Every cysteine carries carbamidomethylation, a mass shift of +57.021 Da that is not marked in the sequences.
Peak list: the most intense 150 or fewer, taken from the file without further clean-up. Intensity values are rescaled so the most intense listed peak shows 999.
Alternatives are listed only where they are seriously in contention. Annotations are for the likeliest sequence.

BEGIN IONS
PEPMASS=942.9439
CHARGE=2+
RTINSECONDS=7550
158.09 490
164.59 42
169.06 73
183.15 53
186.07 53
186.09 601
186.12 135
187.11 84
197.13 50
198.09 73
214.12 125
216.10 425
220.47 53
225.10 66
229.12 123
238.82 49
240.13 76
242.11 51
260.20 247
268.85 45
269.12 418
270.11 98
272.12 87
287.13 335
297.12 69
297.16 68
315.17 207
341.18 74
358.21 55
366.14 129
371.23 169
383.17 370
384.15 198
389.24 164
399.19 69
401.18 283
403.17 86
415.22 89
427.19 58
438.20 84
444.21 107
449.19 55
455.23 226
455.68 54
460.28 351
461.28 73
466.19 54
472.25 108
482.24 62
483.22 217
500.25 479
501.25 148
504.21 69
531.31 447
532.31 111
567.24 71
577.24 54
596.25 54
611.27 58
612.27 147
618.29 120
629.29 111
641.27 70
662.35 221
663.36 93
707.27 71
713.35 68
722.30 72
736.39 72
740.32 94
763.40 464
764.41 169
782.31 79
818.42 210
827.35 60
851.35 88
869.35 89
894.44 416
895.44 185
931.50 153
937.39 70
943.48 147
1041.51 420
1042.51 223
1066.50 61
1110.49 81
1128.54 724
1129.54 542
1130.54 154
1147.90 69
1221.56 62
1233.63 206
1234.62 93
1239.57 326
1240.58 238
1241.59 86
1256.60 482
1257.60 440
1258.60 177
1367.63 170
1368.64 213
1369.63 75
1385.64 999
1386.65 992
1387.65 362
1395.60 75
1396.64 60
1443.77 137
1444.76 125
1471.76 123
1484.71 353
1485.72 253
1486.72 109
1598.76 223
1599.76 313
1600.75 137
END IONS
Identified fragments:
a2: 158.09
b2-NH3: 169.06
b2: 186.09
internal NV-CO: 186.12
internal TN-H2O: 198.09
internal NV: 214.12
internal TN: 216.10
internal VE: 229.12
y2: 260.20
b3-H2O: 269.12
b3-NH3: 270.11
internal AAE: 272.12
b3: 287.13
internal TNV: 315.17
y3-H2O: 371.23
b4-H2O: 383.17
b4-NH3: 384.15
y3: 389.24
b4: 401.18
internal MAAE: 403.17
internal TNVE: 444.21
y4: 460.28
y4 isotope: 461.28
a5: 472.25
b5-H2O: 482.24
b5-NH3: 483.22
b5: 500.25
b5 isotope: 501.25
y5: 531.31
y5 isotope: 532.31
b6-H2O: 611.27
b6-NH3: 612.27
b6: 629.29
y6: 662.35
y6 isotope: 663.36
b7-NH3: 740.32
y7: 763.40
y7 isotope: 764.41
b8-NH3: 827.35
y8: 894.44
y8 isotope: 895.44
y9: 1041.51
y9 isotope: 1042.51
y10: 1128.54
y10 isotope: 1129.54
y10 2nd isotope: 1130.54
y11-NH3: 1239.57
y11-NH3 isotope: 1240.58
y11: 1256.60
y11 isotope: 1257.60
y11 2nd isotope: 1258.60
y12-H2O: 1367.63
y12-H2O isotope: 1368.64
y12-H2O 2nd isotope: 1369.63
y12: 1385.64
y12 isotope: 1386.65
y12 2nd isotope: 1387.65
y13: 1484.71
y13 isotope: 1485.72
y13 2nd isotope: 1486.72
y14: 1598.76
y14 isotope: 1599.76
Likeliest peptide: NATNVEQSFMTMAAEIK (confident, 99%)
Mods: none; Elemental formula: C79H129N21O28S2; Calculated monoisotopic mass: 1883.8757 Da; Precursor mass error: -1.3 ppm; Explained intensity: 78%; Precursor neutral mass: 1883.873 Da; Order not shown by the fragments: N1-A2, I16-K17
Likely also present: VSIDPESNIISIWNNGK (2+), giving b2 187.11, b4 415.22, y7 818.42, y8 931.50, y13 1471.76

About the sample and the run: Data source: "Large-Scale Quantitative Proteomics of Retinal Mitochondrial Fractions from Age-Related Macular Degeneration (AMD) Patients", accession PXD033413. Material from Homo sapiens was analysed. The proteins had been digested by trypsin. Spectra were acquired on Orbitrap Fusion Lumos.